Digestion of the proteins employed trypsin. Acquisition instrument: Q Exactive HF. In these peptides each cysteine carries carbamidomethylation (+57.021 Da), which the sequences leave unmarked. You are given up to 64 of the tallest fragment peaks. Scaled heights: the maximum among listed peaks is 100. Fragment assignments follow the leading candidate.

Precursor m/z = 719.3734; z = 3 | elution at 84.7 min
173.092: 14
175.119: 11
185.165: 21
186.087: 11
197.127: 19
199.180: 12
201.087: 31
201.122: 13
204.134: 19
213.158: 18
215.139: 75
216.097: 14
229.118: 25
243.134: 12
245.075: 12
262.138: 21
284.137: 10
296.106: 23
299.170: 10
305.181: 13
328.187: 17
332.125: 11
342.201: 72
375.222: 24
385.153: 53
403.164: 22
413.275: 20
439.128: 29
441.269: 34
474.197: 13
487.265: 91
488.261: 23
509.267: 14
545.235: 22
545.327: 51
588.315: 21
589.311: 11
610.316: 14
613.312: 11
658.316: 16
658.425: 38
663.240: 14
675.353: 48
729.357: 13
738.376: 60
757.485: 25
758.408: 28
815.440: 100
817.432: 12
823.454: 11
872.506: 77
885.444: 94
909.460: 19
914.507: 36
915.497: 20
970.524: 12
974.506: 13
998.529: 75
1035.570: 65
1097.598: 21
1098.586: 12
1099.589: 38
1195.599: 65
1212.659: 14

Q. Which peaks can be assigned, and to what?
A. y2 = 204.134; y4 = 487.265; y5 = 588.315; y7 = 758.408; y8 = 815.440; y9 = 914.507; y11 = 1099.589; y12 = 1212.659; b2 = 201.087; b3 = 332.125; b4 = 403.164; b5 = 474.197; b6 = 545.235; b7 = 658.316; b8 = 729.357; y6-H2O(2+) = 342.201; b4-H2O = 385.153; a2 = 173.092; internal-QLG = 299.170

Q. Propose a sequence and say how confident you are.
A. AEMAAALASQLGQVGGLTPWGK
Probability: 0.90
Probably mixed in: EICYDVLGLLDK/2 at m/z 719.37, with b2 = 243.134; y2 = 262.138; y3 = 375.222; y5 = 545.327; y7 = 757.485; y8 = 872.506; y9 = 1035.570; y10 = 1195.599